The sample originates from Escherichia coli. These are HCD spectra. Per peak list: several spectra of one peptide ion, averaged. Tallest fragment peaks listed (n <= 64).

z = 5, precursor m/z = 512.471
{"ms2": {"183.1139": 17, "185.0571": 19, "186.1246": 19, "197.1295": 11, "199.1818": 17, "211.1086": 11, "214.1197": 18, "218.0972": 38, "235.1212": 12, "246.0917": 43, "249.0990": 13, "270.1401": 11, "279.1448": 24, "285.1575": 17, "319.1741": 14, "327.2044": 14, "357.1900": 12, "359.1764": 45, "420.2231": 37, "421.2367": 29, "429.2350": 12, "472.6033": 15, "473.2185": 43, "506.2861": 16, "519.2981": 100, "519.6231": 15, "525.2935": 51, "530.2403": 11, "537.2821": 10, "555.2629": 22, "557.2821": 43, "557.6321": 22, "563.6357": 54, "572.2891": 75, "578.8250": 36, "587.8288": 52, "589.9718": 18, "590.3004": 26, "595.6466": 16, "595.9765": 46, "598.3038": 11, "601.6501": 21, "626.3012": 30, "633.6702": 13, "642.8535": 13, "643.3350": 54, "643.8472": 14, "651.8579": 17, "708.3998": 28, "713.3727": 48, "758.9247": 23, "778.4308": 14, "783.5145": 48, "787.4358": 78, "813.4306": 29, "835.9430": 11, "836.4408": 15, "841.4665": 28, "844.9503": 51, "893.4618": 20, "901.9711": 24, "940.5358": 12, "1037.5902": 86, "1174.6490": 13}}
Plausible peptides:
1. NMINVALNN(+0.98)GTLQHPVKGVHTGSR (0.98)
Mods: deamidation on N9 | Bond coverage: 18 of 23 | Protein match: Small ribosomal subunit protein uS5 (rpsE, P0A7W1)
Peak labels: internal-KG (186.12) | internal-PV (197.13) | internal-NV (214.12) | a(2) (218.10) | internal-HP (235.12) | b(2) (246.09) | y(5)-H2O(2+) (270.14) | y(5)(2+) (279.14) | internal-NVA (285.16) | y(3) (319.17) | internal-INV (327.20) | y(7)(2+) (357.19) | b(3) (359.18) | y(4) (420.22) | y(8)(2+) (421.24) | y(13)(3+) (472.60) | b(4) (473.22) | y(14)(3+) (506.29) | y(10)(2+) (519.30) | y(15)(3+) (525.29) | b(5)-NH3 (555.26) | y(5) (557.28) | y(16)(3+) (563.64) | b(5) (572.29) | y(11)-H2O(2+) (578.83) | y(11)(2+) (587.83) | y(17)(3+) (601.65) | b(6)-NH3 (626.30) | y(12)-H2O(2+) (642.85) | y(12)(2+) (651.86) | y(13)(2+) (708.40) | y(7) (713.37) | y(14)(2+) (758.92) | y(15)-H2O(2+) (778.43) | y(15)(2+) (787.44) | y(16)-H2O(2+) (835.94) | y(16)-NH3(2+) (836.44) | y(8) (841.47) | y(16)(2+) (844.95) | y(17)-NH3(2+) (893.46) | y(17)(2+) (901.97) | y(9) (940.54) | y(10) (1037.59) | y(11) (1174.65)